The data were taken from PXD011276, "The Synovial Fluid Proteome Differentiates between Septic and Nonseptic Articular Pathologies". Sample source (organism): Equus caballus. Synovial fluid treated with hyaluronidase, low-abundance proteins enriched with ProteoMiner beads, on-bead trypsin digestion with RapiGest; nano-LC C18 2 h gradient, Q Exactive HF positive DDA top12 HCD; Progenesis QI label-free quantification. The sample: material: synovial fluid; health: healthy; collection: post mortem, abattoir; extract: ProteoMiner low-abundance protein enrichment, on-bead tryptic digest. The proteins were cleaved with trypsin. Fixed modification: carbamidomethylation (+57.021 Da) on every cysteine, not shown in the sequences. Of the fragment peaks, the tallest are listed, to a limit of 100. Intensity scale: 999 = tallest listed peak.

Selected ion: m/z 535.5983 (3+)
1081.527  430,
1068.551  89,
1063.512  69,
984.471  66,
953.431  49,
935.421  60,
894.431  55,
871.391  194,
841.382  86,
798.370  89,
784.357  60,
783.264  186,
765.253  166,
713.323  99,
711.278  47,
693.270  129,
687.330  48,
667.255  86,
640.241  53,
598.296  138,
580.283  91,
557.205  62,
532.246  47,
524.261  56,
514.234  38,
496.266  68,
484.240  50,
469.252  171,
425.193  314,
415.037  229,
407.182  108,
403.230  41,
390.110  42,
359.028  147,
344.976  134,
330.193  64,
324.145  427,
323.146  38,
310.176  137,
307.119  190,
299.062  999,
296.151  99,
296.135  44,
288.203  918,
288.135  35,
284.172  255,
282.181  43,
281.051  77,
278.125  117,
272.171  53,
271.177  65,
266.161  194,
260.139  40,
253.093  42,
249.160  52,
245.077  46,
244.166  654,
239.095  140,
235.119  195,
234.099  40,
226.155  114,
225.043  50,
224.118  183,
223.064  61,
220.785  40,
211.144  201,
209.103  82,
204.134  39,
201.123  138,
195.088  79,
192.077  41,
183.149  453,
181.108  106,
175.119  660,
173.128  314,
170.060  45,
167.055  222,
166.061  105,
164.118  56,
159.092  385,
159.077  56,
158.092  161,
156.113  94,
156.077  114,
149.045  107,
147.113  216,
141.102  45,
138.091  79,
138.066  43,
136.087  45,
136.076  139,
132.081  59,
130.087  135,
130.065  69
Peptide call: VTWHPLSADEGQHK (0.99)
Modifications: none | Chemical formula: C71H105N21O22 | Monoisotopic mass: 1603.7743 Da | Mass error: -0.8 ppm | Cleavages seen: 10 of 13 | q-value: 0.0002 | Residues the ladder does not order: V1-T2, W3-H4, G11-Q12
Ions assigned: y1 147.113, y2 284.172, y4 469.252, y5 598.296, y6 713.323, y7 784.357, y8 871.391, y9 984.471, y10 1081.527, b2 201.123, b4 524.261, y1-NH3 130.087, y2-H2O 266.161, y5-H2O 580.283, y10-H2O 1063.512, a2 173.128, a4 496.266, int GQH 323.146, int TWH-H2O 407.182, int TWH 425.193, int PLSAD 484.240, Imm-W 159.092